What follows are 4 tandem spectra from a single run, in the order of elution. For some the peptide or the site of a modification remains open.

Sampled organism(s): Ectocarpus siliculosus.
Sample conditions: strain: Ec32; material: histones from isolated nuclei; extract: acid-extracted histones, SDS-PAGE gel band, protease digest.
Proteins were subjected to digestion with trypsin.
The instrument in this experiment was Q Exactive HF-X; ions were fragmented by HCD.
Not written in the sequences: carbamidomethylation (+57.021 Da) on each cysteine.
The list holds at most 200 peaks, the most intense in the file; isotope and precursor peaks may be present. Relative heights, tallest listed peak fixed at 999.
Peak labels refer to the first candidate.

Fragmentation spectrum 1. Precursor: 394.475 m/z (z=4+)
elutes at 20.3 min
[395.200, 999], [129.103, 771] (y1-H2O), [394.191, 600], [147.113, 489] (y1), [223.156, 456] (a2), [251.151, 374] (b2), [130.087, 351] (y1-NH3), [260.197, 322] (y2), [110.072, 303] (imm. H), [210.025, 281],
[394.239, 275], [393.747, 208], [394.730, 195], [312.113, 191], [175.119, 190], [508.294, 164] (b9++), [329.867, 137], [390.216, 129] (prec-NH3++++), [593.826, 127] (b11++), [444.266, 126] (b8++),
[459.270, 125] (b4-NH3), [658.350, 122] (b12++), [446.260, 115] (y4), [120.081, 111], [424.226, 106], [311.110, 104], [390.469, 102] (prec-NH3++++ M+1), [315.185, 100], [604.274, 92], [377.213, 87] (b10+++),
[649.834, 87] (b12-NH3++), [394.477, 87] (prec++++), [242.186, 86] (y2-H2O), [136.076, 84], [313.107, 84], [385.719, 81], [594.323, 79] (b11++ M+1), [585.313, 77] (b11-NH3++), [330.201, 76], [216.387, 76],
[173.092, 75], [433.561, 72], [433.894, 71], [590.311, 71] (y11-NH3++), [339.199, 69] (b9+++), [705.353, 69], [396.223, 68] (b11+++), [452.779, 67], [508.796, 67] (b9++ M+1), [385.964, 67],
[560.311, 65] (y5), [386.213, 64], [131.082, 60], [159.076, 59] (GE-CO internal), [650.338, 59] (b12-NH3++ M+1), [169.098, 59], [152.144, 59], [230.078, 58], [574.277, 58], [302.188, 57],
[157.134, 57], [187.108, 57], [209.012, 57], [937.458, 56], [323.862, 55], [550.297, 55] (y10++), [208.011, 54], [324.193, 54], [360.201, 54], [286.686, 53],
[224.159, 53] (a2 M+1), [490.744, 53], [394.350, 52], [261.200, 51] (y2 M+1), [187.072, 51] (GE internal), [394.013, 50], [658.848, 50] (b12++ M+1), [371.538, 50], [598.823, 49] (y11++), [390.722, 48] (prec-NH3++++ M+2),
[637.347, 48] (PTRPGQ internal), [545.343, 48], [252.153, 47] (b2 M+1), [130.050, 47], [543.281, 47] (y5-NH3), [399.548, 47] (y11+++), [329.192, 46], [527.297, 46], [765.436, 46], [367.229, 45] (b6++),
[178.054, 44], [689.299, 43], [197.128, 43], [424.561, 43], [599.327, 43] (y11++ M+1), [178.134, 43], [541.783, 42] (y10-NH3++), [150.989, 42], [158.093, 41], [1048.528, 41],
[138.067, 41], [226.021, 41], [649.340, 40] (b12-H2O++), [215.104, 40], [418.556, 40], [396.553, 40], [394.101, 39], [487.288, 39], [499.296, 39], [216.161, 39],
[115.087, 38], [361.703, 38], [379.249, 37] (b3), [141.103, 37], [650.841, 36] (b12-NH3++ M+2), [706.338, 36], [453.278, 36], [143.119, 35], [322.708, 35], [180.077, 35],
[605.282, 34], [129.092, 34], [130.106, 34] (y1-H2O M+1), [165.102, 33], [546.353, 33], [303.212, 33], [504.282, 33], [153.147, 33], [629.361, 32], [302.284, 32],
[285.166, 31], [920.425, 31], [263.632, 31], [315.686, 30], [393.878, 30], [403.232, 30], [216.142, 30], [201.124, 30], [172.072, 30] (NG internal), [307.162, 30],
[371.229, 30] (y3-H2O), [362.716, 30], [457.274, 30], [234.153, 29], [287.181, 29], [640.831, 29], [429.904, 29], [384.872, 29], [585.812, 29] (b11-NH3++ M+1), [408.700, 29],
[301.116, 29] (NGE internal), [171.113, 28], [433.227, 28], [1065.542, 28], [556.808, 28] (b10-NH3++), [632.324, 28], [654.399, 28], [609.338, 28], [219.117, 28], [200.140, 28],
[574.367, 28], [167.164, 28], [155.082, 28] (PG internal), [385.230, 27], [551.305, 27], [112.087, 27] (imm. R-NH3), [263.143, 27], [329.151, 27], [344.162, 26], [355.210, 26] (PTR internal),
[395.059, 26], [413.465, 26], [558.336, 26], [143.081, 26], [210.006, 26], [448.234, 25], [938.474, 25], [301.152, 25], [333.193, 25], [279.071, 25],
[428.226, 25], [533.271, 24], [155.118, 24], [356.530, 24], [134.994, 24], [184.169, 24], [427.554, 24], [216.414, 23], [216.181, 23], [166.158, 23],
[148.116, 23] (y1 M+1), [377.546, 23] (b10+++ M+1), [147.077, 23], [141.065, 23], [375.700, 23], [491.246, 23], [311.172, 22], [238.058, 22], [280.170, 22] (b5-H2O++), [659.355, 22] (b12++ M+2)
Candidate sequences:
* HIKPTRPGQNGEIK, 99%

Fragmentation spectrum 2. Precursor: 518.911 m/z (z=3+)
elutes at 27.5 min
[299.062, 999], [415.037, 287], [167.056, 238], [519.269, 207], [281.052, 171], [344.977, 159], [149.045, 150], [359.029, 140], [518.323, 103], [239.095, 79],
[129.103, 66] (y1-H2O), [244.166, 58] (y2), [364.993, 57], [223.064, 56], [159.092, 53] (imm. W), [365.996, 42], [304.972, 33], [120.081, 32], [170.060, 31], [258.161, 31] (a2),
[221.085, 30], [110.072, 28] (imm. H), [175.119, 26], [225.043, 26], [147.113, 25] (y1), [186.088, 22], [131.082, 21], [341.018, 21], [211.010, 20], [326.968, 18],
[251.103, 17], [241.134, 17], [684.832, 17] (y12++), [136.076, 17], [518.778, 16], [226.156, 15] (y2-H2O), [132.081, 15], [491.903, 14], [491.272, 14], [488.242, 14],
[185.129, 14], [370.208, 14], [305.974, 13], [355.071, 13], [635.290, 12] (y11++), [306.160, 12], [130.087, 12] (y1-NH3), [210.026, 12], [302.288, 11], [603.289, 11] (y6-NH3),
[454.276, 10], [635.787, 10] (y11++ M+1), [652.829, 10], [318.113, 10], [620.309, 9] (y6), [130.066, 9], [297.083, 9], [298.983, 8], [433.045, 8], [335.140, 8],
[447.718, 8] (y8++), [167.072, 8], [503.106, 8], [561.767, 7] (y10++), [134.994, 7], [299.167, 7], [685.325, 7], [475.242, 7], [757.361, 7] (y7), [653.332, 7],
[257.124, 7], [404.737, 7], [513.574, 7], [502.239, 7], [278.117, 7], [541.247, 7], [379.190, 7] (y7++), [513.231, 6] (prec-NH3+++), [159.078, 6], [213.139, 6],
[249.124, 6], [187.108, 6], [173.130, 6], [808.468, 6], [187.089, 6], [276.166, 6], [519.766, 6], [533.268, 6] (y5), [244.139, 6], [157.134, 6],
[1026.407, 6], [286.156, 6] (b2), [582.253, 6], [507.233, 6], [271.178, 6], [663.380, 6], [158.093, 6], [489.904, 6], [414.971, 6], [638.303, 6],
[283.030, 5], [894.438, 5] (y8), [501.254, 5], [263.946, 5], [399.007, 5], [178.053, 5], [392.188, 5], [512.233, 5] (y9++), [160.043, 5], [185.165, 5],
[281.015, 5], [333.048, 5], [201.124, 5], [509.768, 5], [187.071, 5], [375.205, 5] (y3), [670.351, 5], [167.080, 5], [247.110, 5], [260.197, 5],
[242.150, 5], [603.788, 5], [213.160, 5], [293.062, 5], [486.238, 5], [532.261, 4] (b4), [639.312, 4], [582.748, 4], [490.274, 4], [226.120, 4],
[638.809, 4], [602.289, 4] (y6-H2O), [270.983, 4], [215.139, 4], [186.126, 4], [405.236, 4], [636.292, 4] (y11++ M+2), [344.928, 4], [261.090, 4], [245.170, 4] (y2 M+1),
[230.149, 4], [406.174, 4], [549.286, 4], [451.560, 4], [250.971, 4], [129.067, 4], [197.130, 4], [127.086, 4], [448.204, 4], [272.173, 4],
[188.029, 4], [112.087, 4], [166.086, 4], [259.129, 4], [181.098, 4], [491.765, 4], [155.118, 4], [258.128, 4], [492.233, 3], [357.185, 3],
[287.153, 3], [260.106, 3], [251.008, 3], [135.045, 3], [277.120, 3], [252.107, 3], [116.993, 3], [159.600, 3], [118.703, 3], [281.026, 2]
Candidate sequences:
* WVM[Oxidation]VEHHSSAMPK, 65%
* WVMVEHHSSAM[Oxidation]PK, 25%
The site of the modification is ambiguous.

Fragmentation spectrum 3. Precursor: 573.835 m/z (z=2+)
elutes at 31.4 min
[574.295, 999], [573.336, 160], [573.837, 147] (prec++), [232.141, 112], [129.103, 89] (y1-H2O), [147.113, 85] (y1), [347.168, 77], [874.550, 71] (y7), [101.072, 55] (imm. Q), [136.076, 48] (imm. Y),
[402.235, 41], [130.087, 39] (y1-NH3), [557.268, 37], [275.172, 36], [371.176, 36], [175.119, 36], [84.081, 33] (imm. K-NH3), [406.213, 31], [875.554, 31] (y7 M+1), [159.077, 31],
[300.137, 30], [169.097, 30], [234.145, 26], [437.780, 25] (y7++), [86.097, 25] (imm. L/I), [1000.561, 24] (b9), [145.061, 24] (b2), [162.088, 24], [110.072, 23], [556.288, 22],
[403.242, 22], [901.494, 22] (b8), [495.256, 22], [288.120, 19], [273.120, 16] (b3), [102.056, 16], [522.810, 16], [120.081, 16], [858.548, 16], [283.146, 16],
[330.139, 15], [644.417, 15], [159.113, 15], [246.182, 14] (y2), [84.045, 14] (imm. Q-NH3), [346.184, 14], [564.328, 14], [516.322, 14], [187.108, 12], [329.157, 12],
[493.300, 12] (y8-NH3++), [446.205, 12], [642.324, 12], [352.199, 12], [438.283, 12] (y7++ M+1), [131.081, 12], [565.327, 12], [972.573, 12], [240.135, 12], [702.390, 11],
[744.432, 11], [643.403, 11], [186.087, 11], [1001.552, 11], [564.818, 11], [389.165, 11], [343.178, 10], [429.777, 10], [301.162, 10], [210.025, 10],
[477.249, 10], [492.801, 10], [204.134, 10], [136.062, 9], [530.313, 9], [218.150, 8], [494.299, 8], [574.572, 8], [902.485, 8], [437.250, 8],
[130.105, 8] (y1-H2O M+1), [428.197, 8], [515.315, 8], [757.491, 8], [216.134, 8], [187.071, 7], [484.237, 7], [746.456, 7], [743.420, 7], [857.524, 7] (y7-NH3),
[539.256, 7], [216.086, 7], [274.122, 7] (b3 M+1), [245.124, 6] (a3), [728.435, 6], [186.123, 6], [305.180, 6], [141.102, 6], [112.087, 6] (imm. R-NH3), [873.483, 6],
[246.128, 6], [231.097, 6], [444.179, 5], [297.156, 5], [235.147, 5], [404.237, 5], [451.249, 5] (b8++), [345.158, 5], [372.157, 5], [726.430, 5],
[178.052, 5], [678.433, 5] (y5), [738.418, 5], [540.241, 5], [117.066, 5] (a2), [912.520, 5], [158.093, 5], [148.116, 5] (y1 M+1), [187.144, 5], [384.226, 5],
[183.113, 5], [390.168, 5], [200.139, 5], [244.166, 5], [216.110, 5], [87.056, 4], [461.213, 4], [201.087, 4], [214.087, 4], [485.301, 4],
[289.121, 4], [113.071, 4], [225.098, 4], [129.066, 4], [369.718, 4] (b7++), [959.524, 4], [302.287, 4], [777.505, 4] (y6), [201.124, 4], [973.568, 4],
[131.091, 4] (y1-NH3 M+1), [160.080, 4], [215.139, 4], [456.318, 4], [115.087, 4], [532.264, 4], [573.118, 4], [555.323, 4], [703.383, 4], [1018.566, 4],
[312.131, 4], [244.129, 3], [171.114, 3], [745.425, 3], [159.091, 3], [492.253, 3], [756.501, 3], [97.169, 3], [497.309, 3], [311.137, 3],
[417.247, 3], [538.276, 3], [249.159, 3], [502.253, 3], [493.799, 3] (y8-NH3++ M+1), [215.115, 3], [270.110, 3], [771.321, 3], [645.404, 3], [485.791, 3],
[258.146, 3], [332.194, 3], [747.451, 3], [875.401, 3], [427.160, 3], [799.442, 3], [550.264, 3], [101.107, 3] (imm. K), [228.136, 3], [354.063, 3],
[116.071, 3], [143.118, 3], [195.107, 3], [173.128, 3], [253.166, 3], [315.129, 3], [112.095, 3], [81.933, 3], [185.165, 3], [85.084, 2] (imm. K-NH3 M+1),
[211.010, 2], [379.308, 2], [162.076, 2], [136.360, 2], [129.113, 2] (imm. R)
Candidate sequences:
* SGQPVRLYVK, 99%

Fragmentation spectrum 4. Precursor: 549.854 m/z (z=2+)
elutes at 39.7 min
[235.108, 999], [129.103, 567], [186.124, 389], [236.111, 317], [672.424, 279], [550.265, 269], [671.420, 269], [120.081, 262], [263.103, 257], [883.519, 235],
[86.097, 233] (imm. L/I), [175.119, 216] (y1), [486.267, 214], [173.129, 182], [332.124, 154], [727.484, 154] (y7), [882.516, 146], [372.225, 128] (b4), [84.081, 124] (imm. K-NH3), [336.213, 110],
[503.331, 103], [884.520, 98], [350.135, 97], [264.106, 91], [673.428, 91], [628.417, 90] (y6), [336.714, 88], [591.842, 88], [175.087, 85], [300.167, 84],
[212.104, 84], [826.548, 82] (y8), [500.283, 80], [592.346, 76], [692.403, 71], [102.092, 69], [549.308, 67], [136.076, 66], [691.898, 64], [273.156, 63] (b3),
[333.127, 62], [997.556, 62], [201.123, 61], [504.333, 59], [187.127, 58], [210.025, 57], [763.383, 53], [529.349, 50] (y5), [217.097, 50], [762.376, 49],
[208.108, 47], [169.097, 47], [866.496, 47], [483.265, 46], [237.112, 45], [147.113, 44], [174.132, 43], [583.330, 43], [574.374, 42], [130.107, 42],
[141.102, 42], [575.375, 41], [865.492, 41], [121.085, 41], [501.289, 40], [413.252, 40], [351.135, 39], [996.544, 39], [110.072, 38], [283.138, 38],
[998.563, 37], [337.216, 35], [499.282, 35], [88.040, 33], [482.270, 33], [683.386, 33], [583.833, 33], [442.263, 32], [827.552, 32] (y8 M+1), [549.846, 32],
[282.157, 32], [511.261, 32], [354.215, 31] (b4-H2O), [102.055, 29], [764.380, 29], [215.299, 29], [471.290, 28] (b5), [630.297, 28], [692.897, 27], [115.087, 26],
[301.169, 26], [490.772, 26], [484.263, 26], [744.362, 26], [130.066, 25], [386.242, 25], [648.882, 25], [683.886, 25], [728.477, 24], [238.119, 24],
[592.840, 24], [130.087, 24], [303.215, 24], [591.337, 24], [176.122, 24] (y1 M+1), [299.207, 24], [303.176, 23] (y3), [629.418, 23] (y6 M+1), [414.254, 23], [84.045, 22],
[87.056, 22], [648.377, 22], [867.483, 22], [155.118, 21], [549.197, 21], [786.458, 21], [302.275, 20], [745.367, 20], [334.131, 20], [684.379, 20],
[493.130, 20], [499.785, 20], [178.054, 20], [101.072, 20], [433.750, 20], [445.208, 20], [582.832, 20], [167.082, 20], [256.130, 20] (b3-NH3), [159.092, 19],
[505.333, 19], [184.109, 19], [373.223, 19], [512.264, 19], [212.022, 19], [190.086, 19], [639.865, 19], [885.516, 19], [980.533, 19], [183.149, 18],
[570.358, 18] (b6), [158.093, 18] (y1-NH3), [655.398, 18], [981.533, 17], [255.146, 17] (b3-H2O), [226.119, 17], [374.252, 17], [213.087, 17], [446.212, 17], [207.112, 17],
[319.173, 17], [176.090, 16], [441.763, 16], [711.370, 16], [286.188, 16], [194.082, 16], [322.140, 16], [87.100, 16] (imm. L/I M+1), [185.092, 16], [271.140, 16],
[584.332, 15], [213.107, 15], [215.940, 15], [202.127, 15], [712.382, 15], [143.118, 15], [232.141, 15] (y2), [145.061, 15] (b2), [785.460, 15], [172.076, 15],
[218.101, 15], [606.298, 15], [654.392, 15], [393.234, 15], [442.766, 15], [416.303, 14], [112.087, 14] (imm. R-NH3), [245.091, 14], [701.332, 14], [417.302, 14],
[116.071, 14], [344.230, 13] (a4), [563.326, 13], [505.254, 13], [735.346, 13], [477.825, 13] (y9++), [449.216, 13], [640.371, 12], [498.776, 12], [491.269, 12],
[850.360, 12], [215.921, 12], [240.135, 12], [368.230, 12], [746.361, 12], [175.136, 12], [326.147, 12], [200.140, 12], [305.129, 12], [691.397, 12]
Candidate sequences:
* SGKVVVLLAGR, 90%